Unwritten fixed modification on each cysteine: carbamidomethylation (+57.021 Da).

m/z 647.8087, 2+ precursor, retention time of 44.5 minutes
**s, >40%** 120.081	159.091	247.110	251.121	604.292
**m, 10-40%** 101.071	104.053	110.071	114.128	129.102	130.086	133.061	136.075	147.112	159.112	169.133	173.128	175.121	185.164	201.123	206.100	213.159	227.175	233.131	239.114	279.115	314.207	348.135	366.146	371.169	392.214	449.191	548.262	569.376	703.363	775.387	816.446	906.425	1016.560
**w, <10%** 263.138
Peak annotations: {"y1 +R": 175.121, "y4 +CGG": 449.191, "y5 +V": 548.262, "y7 +NL": 775.387, "y8 +M": 906.425, "b3-H2O": 371.169, "imm. M": 104.053, "imm. W": 159.091}
Proposed peptides:
- TTWMNLVCGGR, probability 99%
Calculated mass: 1293.5958 Da
Mass error: +5.4 ppm
Intensity explained: 18%
Backbone bonds with an ion: 5 of 10
Measured neutral mass: 1293.603 Da
Residues the ladder does not order: T1-W3, N5-L6, C8-G10

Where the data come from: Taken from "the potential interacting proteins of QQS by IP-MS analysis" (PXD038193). Sampled organism(s): Arabidopsis thaliana. Sample details: material: anthers; time: flower stage 12-15; genotype: wild type; extract: anti-FLAG immunoprecipitation. Digestion protease: trypsin. Instrument used: LTQ. Fragmentation used: HCD.